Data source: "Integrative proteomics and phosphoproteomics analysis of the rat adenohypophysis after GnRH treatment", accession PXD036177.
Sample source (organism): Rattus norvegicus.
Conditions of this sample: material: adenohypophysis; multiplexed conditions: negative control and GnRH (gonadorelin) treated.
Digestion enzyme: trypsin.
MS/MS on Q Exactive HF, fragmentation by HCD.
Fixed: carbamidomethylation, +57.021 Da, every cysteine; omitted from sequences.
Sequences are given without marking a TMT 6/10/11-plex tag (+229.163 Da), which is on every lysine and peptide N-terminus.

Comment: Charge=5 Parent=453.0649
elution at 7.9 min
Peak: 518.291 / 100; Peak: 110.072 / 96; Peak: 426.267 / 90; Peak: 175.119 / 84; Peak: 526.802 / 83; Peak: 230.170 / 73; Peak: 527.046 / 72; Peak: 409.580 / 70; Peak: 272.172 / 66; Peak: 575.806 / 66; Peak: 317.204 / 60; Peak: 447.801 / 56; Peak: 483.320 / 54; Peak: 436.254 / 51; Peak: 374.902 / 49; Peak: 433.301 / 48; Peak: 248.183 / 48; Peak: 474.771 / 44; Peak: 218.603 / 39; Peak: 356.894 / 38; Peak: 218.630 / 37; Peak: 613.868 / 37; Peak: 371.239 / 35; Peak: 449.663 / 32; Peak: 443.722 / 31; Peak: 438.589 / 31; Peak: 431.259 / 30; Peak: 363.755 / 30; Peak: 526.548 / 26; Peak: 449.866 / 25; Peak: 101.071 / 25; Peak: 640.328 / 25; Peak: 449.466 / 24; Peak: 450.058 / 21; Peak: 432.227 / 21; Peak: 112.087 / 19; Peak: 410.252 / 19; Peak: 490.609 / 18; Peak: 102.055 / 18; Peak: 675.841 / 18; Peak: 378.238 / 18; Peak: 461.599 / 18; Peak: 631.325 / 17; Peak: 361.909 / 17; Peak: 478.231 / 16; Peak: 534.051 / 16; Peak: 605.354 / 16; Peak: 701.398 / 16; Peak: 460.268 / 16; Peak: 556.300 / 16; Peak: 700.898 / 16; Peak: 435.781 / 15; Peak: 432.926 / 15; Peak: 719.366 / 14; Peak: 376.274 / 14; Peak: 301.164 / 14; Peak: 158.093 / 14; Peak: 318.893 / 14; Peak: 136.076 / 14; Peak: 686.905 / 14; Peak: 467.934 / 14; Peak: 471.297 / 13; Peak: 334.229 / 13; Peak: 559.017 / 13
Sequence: KRPAAEDSSSQNKR - 0.95
Theoretical neutral mass: 2260.2856 Da
Explained intensity: 45%
Cleavages seen: 7 of 13
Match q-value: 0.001
Marked peaks: 101.071 [imm. Q], 102.055 [imm. E], 112.087 [imm. R-NH3], 158.093 [y1-NH3], 175.119 [y1], 230.170 [whole tag], 363.755 [b2-NH3++], 371.239 [b6+++], 409.580 [b7+++], 431.259 [y5++], 438.589 [b8+++], 447.801 [b4-NH3++], 449.466 [precursor-H2O^5], 449.663 [precursor-NH3^5], 449.866 [precursor-NH3^5 iso1], 474.771 [y6++], 483.320 [b5-NH3++], 518.291 [y7++], 575.806 [y8++], 605.354 [b7-NH3++], 613.868 [b7++], 631.325 [y9-H2O++], 640.328 [y9++], 675.841 [y10++], 700.898 [b9++], 701.398 [b9++ iso1]